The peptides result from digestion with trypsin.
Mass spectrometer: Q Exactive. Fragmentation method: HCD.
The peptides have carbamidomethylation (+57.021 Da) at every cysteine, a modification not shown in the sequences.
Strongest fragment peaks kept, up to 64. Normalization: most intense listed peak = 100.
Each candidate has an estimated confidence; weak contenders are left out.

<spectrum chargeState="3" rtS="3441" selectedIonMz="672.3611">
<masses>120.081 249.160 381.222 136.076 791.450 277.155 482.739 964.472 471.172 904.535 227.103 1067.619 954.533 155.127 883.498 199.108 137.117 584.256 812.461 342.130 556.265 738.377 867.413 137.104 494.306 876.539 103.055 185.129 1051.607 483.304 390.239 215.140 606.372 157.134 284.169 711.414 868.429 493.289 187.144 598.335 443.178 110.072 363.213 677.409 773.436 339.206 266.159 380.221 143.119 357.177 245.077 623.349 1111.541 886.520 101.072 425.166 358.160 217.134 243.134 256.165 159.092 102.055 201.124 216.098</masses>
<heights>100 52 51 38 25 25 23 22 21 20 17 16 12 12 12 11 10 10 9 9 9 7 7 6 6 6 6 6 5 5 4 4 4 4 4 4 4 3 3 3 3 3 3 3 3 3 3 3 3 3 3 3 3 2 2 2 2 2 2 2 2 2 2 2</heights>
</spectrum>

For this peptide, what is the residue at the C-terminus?
Lysine, written K.

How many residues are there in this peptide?
Residue count: 18.

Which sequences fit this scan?
- K[Label:13C(6)15N(2)]LQDLAGGIFPEDEIPEK[Label:13C(6)15N(2)] (99%)

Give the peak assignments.
- imm Q, 101.072
- imm E, 102.055
- imm F, 120.081
- y1-H2O, 137.117
- y1, 155.127
- internal LA-CO, 157.134
- internal LA, 185.129
- internal PE-CO, 199.108
- internal EI-CO, 215.140
- internal PE, 227.103
- internal EI, 243.134
- internal ED, 245.077
- y2-H2O, 266.159
- y2, 284.169
- b6++, 339.206
- internal PED, 342.130
- internal LQD, 357.177
- internal DEI, 358.160
- y3-H2O, 363.213
- y3, 381.222
- internal PEDE, 471.172
- y8++, 482.739
- b4, 493.289
- y4, 494.306
- internal PEDEI, 584.256
- b5, 606.372
- y5, 623.349
- b6, 677.409
- y6, 738.377
- b8-H2O, 773.436
- b8, 791.450
- y7, 867.413
- a9, 876.539
- b9-H2O, 886.520
- b9, 904.535
- y8, 964.472
- b10, 1051.607
- y9, 1111.541

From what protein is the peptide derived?
Ribosomal RNA processing protein 1 homolog A (RRP1, P56182), residues 330 to 347.

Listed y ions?
y1, y2, y3, y4, y5, y6, y7, y8 and y9.

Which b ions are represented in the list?
b4, b5, b6, b8, b9 and b10.